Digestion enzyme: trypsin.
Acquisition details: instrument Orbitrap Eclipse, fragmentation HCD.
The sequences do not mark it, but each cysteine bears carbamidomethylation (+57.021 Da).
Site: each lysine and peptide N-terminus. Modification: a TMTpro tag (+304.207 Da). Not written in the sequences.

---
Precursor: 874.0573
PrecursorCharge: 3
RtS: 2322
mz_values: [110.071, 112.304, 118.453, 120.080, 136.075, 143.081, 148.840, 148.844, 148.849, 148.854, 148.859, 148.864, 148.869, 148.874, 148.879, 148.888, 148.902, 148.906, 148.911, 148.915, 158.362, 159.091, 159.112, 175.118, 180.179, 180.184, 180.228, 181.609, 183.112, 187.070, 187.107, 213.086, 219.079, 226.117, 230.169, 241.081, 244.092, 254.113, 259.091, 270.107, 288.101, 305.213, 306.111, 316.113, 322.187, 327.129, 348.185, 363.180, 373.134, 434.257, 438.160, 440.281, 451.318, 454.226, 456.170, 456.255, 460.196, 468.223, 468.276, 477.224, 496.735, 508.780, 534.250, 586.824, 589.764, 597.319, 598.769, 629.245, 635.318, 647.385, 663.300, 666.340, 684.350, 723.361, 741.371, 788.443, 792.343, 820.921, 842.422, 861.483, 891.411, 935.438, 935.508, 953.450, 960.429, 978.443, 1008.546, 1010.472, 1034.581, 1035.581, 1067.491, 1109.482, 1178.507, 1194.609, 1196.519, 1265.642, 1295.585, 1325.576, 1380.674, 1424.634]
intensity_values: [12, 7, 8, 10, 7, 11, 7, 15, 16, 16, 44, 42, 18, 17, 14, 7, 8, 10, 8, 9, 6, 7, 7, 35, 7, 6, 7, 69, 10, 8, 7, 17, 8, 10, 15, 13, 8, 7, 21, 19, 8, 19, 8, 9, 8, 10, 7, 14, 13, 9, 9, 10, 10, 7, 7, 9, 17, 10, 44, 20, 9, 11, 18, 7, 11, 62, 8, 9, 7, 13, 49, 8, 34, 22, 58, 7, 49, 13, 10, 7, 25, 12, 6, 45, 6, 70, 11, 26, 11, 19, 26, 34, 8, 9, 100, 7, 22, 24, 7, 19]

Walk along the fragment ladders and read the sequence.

At charge 3+, a precursor m/z of 874.0573 gives a neutral mass of 2619.150 Da.

y series from the C-terminal end, starting value H2O + H+ (19.018):
y1 175.118: +156.100 = R
y3 363.180: +188.062 = possibly G + M, or S + T
y4 477.224: +114.044 = N
y5 663.300: +186.076 = W
y6 792.343: +129.043 = E
y7 891.411: +99.068 = V
y8 978.443: +87.032 = S
y9 1109.482: +131.039 = M
y11 1295.585: +186.103 = possibly S + V
Last y -> MH+ (whole peptide): 1324.57 = residues left unassigned

The b series goes from the N-terminus, and its starting value is a proton (1.007):
b1 468.276: +467.269 = Y with the terminal +304.21
b2 597.319: +129.043 = E
b3 684.350: +87.031 = S
b4 741.371: +57.021 = G
b6 953.450: +212.079 = possibly D + P
b7 1010.472: +57.022 = G
b8 1067.491: +57.019 = G
b10 1325.576: +258.085 = perhaps E + E
b11 1424.634: +99.058 = V

b 1424.634 plus y 1109.482 differs from the neutral mass plus two protons by 87.05 = S

Together the steps give YESG{212.079}GG{258.085}VSMSVEWN{188.062}R, with each open stretch written as its mass.

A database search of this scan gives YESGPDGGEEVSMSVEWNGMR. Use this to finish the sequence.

212.079: PD, 212.080 by calculation
258.085: EE, 258.085 by calculation
188.062: GM, 188.062 by calculation
Its calculated mass is 2619.154 Da, and the precursor gives 2619.150.

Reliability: 99%
Peak annotations:
175.12 → y1
363.18 → y3
477.22 → y4
663.30 → y5
792.34 → y6
891.41 → y7
978.44 → y8
1109.48 → y9
1295.59 → y11
468.28 → b1
597.32 → b2
684.35 → b3
741.37 → b4
953.45 → b6
1010.47 → b7
1067.49 → b8
1325.58 → b10
1424.63 → b11
460.20 → y4-NH3
960.43 → y8-H2O
666.34 → b3-H2O
723.36 → b4-H2O
935.44 → b6-H2O
440.28 → a1
159.11 → int. VS-CO
187.07 → int. GE
187.11 → int. VS
213.09 → int. PD
219.08 → int. SM
241.08 → int. EE-H2O
244.09 → int. GGE
259.09 → int. EE
270.11 → int. GPD
288.10 → int. SMS-H2O
306.11 → int. SMS
316.11 → int. GEE
327.13 → int. GPDG
373.13 → int. GGEE
456.17 → int. PDGGE
136.08 → imm. Y
159.09 → imm. W
305.21 → tag ion